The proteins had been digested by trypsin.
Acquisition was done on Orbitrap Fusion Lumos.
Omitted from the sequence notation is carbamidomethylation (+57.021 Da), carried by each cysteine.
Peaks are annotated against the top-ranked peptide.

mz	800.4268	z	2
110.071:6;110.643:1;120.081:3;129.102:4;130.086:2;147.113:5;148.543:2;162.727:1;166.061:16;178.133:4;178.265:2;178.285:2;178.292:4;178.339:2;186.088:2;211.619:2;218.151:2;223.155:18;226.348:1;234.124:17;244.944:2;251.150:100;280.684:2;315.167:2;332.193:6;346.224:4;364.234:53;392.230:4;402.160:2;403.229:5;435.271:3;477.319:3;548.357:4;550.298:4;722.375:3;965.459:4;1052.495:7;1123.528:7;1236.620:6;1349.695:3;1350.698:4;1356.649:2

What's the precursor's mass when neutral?
Take the m/z, subtract 1.00728, multiply what remains by 2, and you get 1598.839 Da.

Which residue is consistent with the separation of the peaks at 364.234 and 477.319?
The interval measures 113.085 and matches leucine or isoleucine (L/I), residue mass 113.084.

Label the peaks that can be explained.
110.071 [imm. H], 120.081 [imm. F], 129.102 [y1-H2O], 130.086 [y1-NH3], 147.113 [y1], 186.088 [int AN], 218.151 [y2], 223.155 [a2], 251.150 [b2], 315.167 [y3-NH3], 332.193 [y3], 346.224 [b3-H2O], 364.234 [b3], 403.229 [y4], 435.271 [int HILA], 477.319 [b4], 548.357 [b5], 550.298 [y5], 722.375 [y7], 965.459 [y10], 1052.495 [y11], 1123.528 [y12], 1236.620 [y13], 1349.695 [y14], 1350.698 [y14+i]

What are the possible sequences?
LHILASGADATFANAK [confident, 99%]

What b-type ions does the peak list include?
b2, b3, b4 and b5.